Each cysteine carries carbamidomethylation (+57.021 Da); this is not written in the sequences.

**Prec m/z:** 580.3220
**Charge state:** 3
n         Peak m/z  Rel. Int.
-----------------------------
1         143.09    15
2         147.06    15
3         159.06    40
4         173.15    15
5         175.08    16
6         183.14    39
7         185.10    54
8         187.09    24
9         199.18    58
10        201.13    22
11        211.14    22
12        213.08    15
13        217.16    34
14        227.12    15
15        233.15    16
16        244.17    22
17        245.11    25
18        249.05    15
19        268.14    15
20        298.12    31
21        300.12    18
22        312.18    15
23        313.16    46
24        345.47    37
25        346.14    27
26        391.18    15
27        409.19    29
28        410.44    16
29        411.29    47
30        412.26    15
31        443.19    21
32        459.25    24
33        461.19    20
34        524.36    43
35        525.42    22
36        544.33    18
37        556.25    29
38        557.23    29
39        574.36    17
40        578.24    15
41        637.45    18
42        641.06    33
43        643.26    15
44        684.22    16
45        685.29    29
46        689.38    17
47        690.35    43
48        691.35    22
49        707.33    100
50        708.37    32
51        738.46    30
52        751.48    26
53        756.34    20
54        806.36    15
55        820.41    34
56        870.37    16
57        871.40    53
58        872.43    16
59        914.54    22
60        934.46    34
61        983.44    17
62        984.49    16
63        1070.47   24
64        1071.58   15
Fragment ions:
707.33  y6
185.10  y1
690.35  y6-NH3
183.14  a2
820.41  y7
641.06  y11(2+)
708.37  y6 M+1
556.25  b5
409.19  y3
1070.47  y9
459.25  b4
211.14  b2
756.34  b7
574.36  p-H2O(3+)
983.44  y8
391.18  y3-H2O
1071.58  y9 M+1
Match: LPFTPLSYIQGLSHR(+10)
Reliability: confident
PTMs: a heavy SILAC label on R15
Precursor error: +0.0 ppm
Cleavages seen: 9 of 14
Protein match: Calcium load-activated calcium channel (TMCO1, Q9UM00)
Protein positions: 168-182

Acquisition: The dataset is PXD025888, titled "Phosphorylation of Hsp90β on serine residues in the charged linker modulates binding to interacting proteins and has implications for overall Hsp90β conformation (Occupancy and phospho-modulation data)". Species sampled: Homo sapiens. Spectrometer: Orbitrap Fusion. Fragments were measured at unit resolution, so match them within 0.5 m/z.